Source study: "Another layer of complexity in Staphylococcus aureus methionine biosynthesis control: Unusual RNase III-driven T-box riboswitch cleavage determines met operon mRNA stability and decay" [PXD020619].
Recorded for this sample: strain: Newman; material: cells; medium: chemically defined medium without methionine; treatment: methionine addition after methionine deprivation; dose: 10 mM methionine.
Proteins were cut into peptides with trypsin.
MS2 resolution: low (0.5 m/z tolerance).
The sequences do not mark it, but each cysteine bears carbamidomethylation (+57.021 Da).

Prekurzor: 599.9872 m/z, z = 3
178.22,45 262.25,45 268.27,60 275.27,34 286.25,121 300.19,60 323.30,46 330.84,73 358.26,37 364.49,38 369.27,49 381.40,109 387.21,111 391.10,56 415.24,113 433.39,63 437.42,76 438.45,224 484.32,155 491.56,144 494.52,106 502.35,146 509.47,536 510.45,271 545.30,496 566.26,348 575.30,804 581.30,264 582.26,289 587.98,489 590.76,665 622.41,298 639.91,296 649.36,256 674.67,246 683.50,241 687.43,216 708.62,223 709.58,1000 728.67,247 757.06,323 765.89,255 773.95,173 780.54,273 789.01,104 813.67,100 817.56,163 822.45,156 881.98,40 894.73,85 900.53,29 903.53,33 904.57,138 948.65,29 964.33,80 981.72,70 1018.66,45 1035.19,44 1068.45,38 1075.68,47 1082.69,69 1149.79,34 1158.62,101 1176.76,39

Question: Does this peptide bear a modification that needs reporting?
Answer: Yep: a heavy SILAC label on K18.

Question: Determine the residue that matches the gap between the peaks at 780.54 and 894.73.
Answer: Subtraction gives 114.19, which matches the residue mass of asparagine (N) (114.04).

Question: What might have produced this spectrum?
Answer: EGVFSEPASNASIAGLIK[+8.0142] 99%

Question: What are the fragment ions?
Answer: b3 = 286.25 | y3 = 381.40 | b4-H2O = 415.24 | b4 = 433.39 | y4 = 438.45 | y10^2+ = 491.56 | b5-H2O = 502.35 | y5 = 509.47 | b11^2+ = 545.30 | y12^2+ = 575.30 | y6 = 622.41 | y13^2+ = 639.91 | b6 = 649.36 | y14-H2O^2+ = 674.67 | y14^2+ = 683.50 | y7 = 709.58 | y15^2+ = 757.06 | b16^2+ = 765.89 | y8 = 780.54 | b17-H2O^2+ = 813.67 | b8 = 817.56 | b17^2+ = 822.45 | y9 = 894.73 | b9 = 904.57 | y10 = 981.72 | b10 = 1018.66 | y12 = 1149.79 | b12-H2O = 1158.62 | b12 = 1176.76

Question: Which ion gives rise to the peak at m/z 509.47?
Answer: The identity of the m/z 509.47 peak is y5: the last 5 residues (AGLIK), charge 1+.